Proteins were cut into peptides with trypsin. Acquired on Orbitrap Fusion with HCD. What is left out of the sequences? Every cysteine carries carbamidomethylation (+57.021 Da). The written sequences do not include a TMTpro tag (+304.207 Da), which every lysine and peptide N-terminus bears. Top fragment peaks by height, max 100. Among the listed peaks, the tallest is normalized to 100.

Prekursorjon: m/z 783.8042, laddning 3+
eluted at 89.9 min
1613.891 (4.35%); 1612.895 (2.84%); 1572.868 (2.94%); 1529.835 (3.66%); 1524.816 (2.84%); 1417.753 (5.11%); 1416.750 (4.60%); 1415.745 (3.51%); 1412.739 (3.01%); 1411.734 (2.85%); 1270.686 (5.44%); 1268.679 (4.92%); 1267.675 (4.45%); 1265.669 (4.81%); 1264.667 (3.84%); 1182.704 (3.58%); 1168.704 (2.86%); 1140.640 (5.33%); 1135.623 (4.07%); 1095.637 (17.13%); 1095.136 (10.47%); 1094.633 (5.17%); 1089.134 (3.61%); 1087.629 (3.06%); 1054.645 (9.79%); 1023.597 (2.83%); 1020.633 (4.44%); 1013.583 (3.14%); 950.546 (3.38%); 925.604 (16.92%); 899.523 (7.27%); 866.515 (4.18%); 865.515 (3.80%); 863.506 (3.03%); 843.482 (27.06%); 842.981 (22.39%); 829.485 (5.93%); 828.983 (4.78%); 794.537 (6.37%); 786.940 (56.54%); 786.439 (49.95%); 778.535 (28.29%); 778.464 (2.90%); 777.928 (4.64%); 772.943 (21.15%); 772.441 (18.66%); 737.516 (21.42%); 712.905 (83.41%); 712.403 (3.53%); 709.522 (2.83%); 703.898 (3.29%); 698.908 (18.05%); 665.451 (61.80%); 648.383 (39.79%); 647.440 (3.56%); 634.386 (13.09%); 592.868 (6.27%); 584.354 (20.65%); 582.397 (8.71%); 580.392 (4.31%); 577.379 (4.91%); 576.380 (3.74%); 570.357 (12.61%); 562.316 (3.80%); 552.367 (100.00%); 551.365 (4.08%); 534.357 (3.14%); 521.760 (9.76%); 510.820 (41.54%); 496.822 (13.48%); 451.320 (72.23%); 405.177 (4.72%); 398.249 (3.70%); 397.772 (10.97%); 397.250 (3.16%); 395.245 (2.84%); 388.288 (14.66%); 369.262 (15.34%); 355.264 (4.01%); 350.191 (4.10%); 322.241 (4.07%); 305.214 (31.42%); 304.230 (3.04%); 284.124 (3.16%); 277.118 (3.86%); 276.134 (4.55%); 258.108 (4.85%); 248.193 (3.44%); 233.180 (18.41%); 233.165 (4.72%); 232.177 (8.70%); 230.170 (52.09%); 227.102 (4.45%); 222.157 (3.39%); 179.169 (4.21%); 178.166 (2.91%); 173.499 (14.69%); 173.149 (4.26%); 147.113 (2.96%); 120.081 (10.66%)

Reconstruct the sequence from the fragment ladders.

In neutral form, the 3+ precursor at m/z 783.8042 has a mass of 2348.391 Da.

y ions read from the C-terminal end; the starting point is water plus a proton (19.018):
y1 451.320: +432.302 = K(+304.21)
y2 552.367: +101.047 = T
y3 665.451: +113.084 = L/I
y4 778.535: +113.084 = L/I
y5 925.604: +147.069 = F
y6 1054.645: +129.041 = E
y7 1182.704: +128.059 = Q
y? 1612.895: +430.191 = residues left unassigned
The whole peptide (MH+) lies 736.50 above the last y ion, matching K(+304.21) with the terminal +304.21

Starting from a proton (1.007), the b series reads from the N-terminus:
b1 737.516: +736.509 = K(+304.21) with the terminal +304.21
b2 794.537: +57.021 = G
b4 1020.633: +226.096 = a gap that could be E + P

Given the precursor mass, the b ion at 1020.633 and the y ion at 1182.704 break bonds that are 147.07 apart: F

Combined: KG{226.096}FQEFLLTK. These steps give only the mass of each gap. L stands for leucine or isoleucine, which have the same mass.

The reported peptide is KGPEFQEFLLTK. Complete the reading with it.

Gap 226.096 -> PE (226.095)
The whole peptide comes to 2348.393 Da, against 2348.391 measured.

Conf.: high
Interpreted peaks: 451.320 (y1); 552.367 (y2); 665.451 (y3); 778.535 (y4); 925.604 (y5); 1054.645 (y6); 1182.704 (y7); 1612.895 (y11); 737.516 (b1); 369.262 (b1^2+); 794.537 (b2); 397.772 (b2^2+); 1020.633 (b4); 510.820 (b4^2+); 584.354 (b5^2+); 648.383 (b6^2+); 712.905 (b7^2+); 786.439 (b8^2+); 842.981 (b9^2+); 899.523 (b10^2+); 534.357 (y2-H2O); 647.440 (y3-H2O); 703.898 (b7-H2O^2+); 777.928 (b8-NH3^2+); 709.522 (a1); 227.102 (internal PE); 258.108 (internal QE); 276.134 (internal FQ); 277.118 (internal EF); 284.124 (internal GPE); 405.177 (internal EFQ); 120.081 (Imm-F); 305.214 (intact tag); 786.940 (b8^2+ iso1); 843.482 (b9^2+ iso1); 1613.891 (y11 iso1)